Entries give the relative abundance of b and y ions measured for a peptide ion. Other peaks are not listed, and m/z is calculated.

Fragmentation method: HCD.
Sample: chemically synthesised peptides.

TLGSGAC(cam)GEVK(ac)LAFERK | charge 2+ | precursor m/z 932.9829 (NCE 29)
-----
147.113 | 2 (y(1)+)
215.139 | 20 (b(2)+)
272.160 | 8 (b(3)+)
303.214 | 18 (y(2)+)
359.193 | 2 (b(4)+)
432.257 | 11 (y(3)+)
487.251 | 3 (b(6)+)
579.325 | 33 (y(4)+)
647.282 | 2 (b(7)+)
650.362 | 42 (y(5)+)
689.861 | 20 (y(11)++)
725.380 | 8 (y(12)++)
753.890 | 23 (y(13)++)
763.446 | 33 (y(6)+)
797.406 | 24 (y(14)++)
825.917 | 100 (y(15)++)
833.346 | 6 (b(9)+)
882.459 | 17 (y(16)++)
1032.620 | 28 (y(8)+)
1161.663 | 8 (y(9)+)
1218.684 | 49 (y(10)+)
1378.715 | 44 (y(11)+)
1449.752 | 11 (y(12)+)
1506.773 | 15 (y(13)+)
1593.805 | 6 (y(14)+)
1650.827 | 18 (y(15)+)
-----

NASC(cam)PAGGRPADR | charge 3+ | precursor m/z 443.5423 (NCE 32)
-----
175.119 | 41 (y(1)+)
186.087 | 19 (b(2)+)
364.694 | 10 (y(7)++)
400.212 | 13 (y(8)++)
448.738 | 100 (y(9)++)
458.236 | 12 (y(4)+)
520.241 | 6 (b(11)++)
528.754 | 39 (y(10)++)
572.270 | 78 (y(11)++)
607.788 | 13 (y(12)++)
896.470 | 4 (y(9)+)
-----

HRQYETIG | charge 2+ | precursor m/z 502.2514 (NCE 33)
-----
189.123 | 17 (y(2)+)
290.171 | 2 (y(3)+)
293.148 | 10 (b(4)++)
294.167 | 10 (b(2)+)
357.670 | 57 (b(5)++)
408.193 | 100 (b(6)++)
422.226 | 4 (b(3)+)
464.735 | 4 (b(7)++)
585.289 | 8 (b(4)+)
714.332 | 39 (b(5)+)
815.379 | 50 (b(6)+)
866.437 | 4 (y(7)+)
-----

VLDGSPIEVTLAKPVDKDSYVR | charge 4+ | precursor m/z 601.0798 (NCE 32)
-----
175.119 | 8 (y(1)+)
213.160 | 32 (b(2)+)
328.187 | 4 (b(3)+)
384.206 | 2 (y(6)++)
385.208 | 1 (b(4)+)
437.251 | 1 (y(3)+)
441.719 | 1 (y(7)++)
472.240 | 3 (b(5)+)
497.944 | 1 (y(13)+++)
524.283 | 15 (y(4)+)
530.966 | 1 (y(14)+++)
539.780 | 30 (y(9)++)
569.293 | 2 (b(6)+)
573.981 | 2 (y(15)+++)
603.828 | 12 (y(10)++)
611.675 | 2 (y(16)+++)
639.346 | 18 (y(11)++)
644.026 | 100 (y(17)+++)
662.380 | 9 (b(13)++)
673.037 | 11 (y(18)+++)
682.377 | 1 (b(7)+)
692.044 | 2 (y(19)+++)
695.888 | 15 (y(12)++)
730.386 | 5 (y(20)+++)
746.412 | 50 (y(13)++)
767.405 | 11 (y(6)+)
768.081 | 2 (y(21)+++)
795.946 | 38 (y(14)++)
811.420 | 3 (b(8)+)
860.467 | 70 (y(15)++)
882.432 | 7 (y(7)+)
917.009 | 20 (y(16)++)
965.536 | 54 (y(17)++)
981.500 | 5 (y(8)+)
1009.052 | 4 (y(18)++)
1037.563 | 7 (y(19)++)
1078.553 | 42 (y(9)+)
1095.076 | 3 (y(20)++)
1206.648 | 5 (y(10)+)
1277.685 | 5 (y(11)+)
-----

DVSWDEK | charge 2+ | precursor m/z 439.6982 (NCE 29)
-----
147.113 | 8 (y(1)+)
215.103 | 19 (b(2)+)
276.155 | 23 (y(2)+)
332.650 | 1 (y(5)++)
391.182 | 23 (y(3)+)
577.262 | 12 (y(4)+)
664.294 | 100 (y(5)+)
-----

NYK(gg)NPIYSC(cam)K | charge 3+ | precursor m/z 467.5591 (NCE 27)
-----
147.113 | 4 (y(1)+)
278.114 | 5 (b(2)+)
279.123 | 2 (y(4)++)
307.143 | 12 (y(2)+)
317.651 | 1 (b(4)++)
366.177 | 4 (b(5)++)
384.191 | 11 (y(6)++)
394.175 | 14 (y(3)+)
520.251 | 6 (b(3)+)
557.239 | 100 (y(4)+)
562.282 | 1 (y(8)++)
634.294 | 14 (b(4)+)
643.814 | 2 (y(9)++)
670.323 | 6 (y(5)+)
767.376 | 9 (y(6)+)
881.419 | 1 (y(7)+)
-----

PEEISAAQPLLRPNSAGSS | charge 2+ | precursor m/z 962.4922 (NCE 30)
-----
227.103 | 20 (b(2)+)
356.145 | 62 (b(3)+)
469.229 | 29 (b(4)+)
522.215 | 1 (y(6)+)
556.261 | 10 (b(5)+)
619.268 | 14 (y(7)+)
627.298 | 9 (b(6)+)
698.336 | 13 (b(7)+)
775.369 | 17 (y(8)+)
826.394 | 16 (b(8)+)
837.944 | 1 (b(16)++)
866.455 | 1 (b(17)++)
888.453 | 7 (y(9)+)
909.971 | 3 (b(18)++)
1001.537 | 4 (y(10)+)
1036.531 | 1 (b(10)+)
1098.590 | 100 (y(11)+)
1149.615 | 2 (b(11)+)
1226.649 | 27 (y(12)+)
1297.686 | 28 (y(13)+)
1305.716 | 9 (b(12)+)
1368.723 | 16 (y(14)+)
1455.755 | 31 (y(15)+)
1568.839 | 6 (y(16)+)
1697.882 | 3 (y(17)+)
-----

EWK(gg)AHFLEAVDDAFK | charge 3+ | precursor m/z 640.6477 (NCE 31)
-----
147.113 | 20 (y(1)+)
294.181 | 19 (y(2)+)
347.674 | 3 (y(6)++)
365.218 | 20 (y(3)+)
480.245 | 20 (y(4)+)
513.761 | 2 (b(7)++)
558.267 | 5 (b(3)+)
595.272 | 42 (y(5)+)
629.304 | 6 (b(4)+)
646.320 | 20 (y(11)++)
663.336 | 8 (b(10)++)
681.838 | 27 (y(12)++)
694.341 | 36 (y(6)+)
765.378 | 59 (y(7)+)
766.363 | 32 (b(5)+)
802.907 | 60 (y(13)++)
894.420 | 100 (y(8)+)
895.947 | 8 (y(14)++)
1007.504 | 36 (y(9)+)
1154.573 | 18 (y(10)+)
1155.558 | 13 (b(8)+)
-----

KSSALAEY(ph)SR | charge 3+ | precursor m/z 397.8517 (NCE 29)
-----
175.119 | 17 (y(1)+)
216.134 | 4 (b(2)+)
262.151 | 23 (y(2)+)
317.615 | 3 (y(4)++)
353.134 | 12 (y(5)++)
374.203 | 59 (b(4)+)
487.287 | 61 (b(5)+)
505.181 | 100 (y(3)+)
558.325 | 17 (b(6)+)
634.223 | 91 (y(4)+)
705.260 | 76 (y(5)+)
-----

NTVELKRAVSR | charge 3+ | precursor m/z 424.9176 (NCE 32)
-----
175.119 | 6 (y(1)+)
216.098 | 8 (b(2)+)
262.151 | 2 (y(2)+)
294.682 | 4 (y(5)++)
358.730 | 7 (y(6)++)
361.219 | 2 (y(3)+)
415.272 | 27 (y(7)++)
432.257 | 7 (y(4)+)
479.793 | 79 (y(8)++)
529.327 | 100 (y(9)++)
579.851 | 33 (y(10)++)
-----

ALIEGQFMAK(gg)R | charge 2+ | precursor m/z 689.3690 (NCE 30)
-----
175.119 | 14 (y(1)+)
185.128 | 44 (b(2)+)
298.213 | 20 (b(3)+)
417.257 | 7 (y(2)+)
427.255 | 5 (b(4)+)
476.245 | 5 (y(7)++)
488.294 | 22 (y(3)+)
540.766 | 8 (y(8)++)
597.308 | 17 (y(9)++)
619.334 | 31 (y(4)+)
766.403 | 51 (y(5)+)
894.461 | 18 (y(6)+)
951.483 | 100 (y(7)+)
1080.526 | 93 (y(8)+)
1193.609 | 26 (y(9)+)
-----

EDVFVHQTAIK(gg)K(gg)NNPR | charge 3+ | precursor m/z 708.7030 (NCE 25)
-----
175.119 | 8 (y(1)+)
245.077 | 23 (b(2)+)
272.172 | 21 (y(2)+)
344.145 | 9 (b(3)+)
371.701 | 6 (y(5)++)
386.215 | 9 (y(3)+)
491.214 | 9 (b(4)+)
492.770 | 36 (y(6)++)
500.258 | 25 (y(4)+)
549.312 | 23 (y(7)++)
727.341 | 12 (b(6)+)
742.395 | 36 (y(5)+)
767.914 | 100 (y(11)++)
817.448 | 35 (y(12)++)
890.982 | 62 (y(13)++)
926.969 | 22 (b(14)++)
940.516 | 16 (y(14)++)
984.533 | 26 (y(6)+)
1027.484 | 17 (b(9)+)
1140.568 | 11 (b(10)+)
-----

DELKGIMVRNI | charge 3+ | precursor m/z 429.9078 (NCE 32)
-----
132.102 | 35 (y(1)+)
245.077 | 37 (b(2)+)
246.145 | 5 (y(2)+)
316.681 | 2 (y(5)++)
358.161 | 9 (b(3)+)
402.246 | 40 (y(3)+)
465.781 | 19 (y(8)++)
486.256 | 5 (b(4)+)
501.314 | 100 (y(4)+)
521.789 | 7 (b(9)++)
522.323 | 14 (y(9)++)
543.277 | 23 (b(5)+)
578.811 | 5 (b(10)++)
632.355 | 67 (y(5)+)
656.361 | 21 (b(6)+)
745.439 | 9 (y(6)+)
802.460 | 49 (y(7)+)
-----

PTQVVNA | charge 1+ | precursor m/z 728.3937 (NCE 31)
-----
199.108 | 6 (b(2)+)
204.098 | 5 (y(2)+)
303.166 | 4 (y(3)+)
327.166 | 97 (b(3)+)
426.235 | 100 (b(4)+)
525.303 | 25 (b(5)+)
639.346 | 4 (b(6)+)
-----